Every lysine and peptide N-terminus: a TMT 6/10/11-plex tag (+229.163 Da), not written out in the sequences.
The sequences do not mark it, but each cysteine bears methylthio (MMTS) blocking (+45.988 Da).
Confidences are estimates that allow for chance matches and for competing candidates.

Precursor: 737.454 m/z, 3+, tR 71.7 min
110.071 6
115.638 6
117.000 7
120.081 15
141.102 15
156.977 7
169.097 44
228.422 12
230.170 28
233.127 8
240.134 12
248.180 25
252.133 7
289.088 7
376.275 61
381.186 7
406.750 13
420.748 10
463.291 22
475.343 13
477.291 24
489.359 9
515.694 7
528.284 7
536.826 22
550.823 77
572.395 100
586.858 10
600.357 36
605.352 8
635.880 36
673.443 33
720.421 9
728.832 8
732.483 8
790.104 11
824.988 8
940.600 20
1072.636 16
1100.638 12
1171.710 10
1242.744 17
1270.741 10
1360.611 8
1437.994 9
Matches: {"GRPVNSLFVAPAVTPVK": "99%"}
Chemical formula: C97[13C]8H174N24[15N]2O25 | Explained intensity: 67% | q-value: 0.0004 | Protein: Acid sphingomyelinase-like phosphodiesterase (SMPDL3A, G1SFK1) | Position in protein: 305-321 | Species: Oryctolagus cuniculus | Precursor neutral mass: 2209.340 Da
Fragment annotation: 120.081 -> imm. F | 141.102 -> int(AP-CO) | 169.097 -> int(AP) | 230.170 -> tag ion | 240.134 -> int(APA) | 376.275 -> y(1) | 420.748 -> b(6)++ | 475.343 -> y(2) | 477.291 -> b(7)++ | 550.823 -> b(8)++ | 572.395 -> y(3) | 600.357 -> b(9)++ | 635.880 -> b(10)++ | 673.443 -> y(4) | 940.600 -> y(7) | 1100.638 -> b(8) | 1242.744 -> a(10) | 1270.741 -> b(10)

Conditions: The sample derives from Oryctolagus cuniculus. Protease used: trypsin. Instrument: Q Exactive; fragmentation: HCD.